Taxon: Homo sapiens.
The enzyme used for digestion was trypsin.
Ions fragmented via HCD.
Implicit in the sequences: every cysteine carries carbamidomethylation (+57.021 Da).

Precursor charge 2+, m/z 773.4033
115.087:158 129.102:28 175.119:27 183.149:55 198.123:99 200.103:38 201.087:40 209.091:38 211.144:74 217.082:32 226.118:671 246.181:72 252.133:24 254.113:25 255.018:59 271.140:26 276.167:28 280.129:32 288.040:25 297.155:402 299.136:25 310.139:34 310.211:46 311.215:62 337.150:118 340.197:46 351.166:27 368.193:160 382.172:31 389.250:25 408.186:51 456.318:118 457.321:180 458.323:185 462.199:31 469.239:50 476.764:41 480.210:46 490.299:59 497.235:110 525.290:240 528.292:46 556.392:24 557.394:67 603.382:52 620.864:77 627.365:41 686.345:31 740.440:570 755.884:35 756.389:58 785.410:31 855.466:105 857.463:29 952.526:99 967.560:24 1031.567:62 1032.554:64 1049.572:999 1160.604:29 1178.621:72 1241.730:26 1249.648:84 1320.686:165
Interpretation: PQAAEPPDHLTITR - almost certain, 99%
Molecular formula: C67H108N20O22; Monoisotopic mass: 1544.7947 Da; Mass error: -1.7 ppm; Backbone bonds with an ion: 12 of 13; Order taken from the database: P1-Q2
Peaks accounted for: 175.119 is y(1) | 276.167 is y(2) | 389.250 is y(3) | 490.299 is y(4) | 603.382 is y(5) | 740.440 is y(6) | 855.466 is y(7) | 952.526 is y(8) | 476.764 is y(8)++ | 1049.572 is y(9) | 525.290 is y(9)++ | 1178.621 is y(10) | 1249.648 is y(11) | 1320.686 is y(12) | 226.118 is b(2) | 297.155 is b(3) | 368.193 is b(4) | 497.235 is b(5) | 686.345 is b(13)++ | 1031.567 is y(9)-H2O | 1032.554 is y(9)-NH3 | 1160.604 is y(10)-H2O | 209.091 is b(2)-NH3 | 280.129 is b(3)-NH3 | 351.166 is b(4)-NH3 | 480.210 is b(5)-NH3 | 198.123 is a(2) | 340.197 is a(4) | 469.239 is a(5) | 200.103 is internal-QA | 201.087 is internal-AE | 271.140 is internal-QAA | 310.139 is internal-PPD